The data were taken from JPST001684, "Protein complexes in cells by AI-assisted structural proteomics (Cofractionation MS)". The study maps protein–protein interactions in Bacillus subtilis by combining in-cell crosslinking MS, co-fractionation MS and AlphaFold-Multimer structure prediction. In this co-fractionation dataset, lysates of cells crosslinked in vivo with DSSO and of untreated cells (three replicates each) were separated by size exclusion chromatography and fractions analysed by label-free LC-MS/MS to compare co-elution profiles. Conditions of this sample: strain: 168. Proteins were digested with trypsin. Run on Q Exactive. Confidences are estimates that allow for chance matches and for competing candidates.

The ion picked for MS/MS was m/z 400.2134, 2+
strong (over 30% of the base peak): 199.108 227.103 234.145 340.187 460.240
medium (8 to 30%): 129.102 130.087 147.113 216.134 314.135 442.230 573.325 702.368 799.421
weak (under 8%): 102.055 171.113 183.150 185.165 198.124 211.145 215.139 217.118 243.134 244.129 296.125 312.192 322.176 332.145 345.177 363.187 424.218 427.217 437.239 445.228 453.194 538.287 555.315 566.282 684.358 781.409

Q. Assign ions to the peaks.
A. y_1 +K at 147.11, y_2 +S at 234.15, y_3 +E at 363.19, y_4 +P at 460.24, y_5 +L at 573.33, y_6 +E at 702.37, b_2 +PE at 227.10, b_3 +L at 340.19, b_4 +P at 437.24, b_5 +E at 566.28, y_1-H2O at 129.10, y_1-NH3 at 130.09, y_2-H2O at 216.13, y_2-NH3 at 217.12, y_3-H2O at 345.18, y_4-H2O at 442.23, y_5-H2O at 555.32, y_6-H2O at 684.36, b_3-H2O at 322.18, a_2 at 199.11, a_3 at 312.19, a_5 at 538.29, precursor at 799.42, internal LP-CO at 183.15, internal LP at 211.15, internal EL-CO at 215.14, internal EL at 243.13, internal PES-H2O at 296.13, internal PES at 314.14, internal LPES at 427.22, immonium E at 102.06

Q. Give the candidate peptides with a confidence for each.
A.
1) PELPESK | very strong, 99%

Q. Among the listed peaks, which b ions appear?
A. b2, b3, b4 and b5.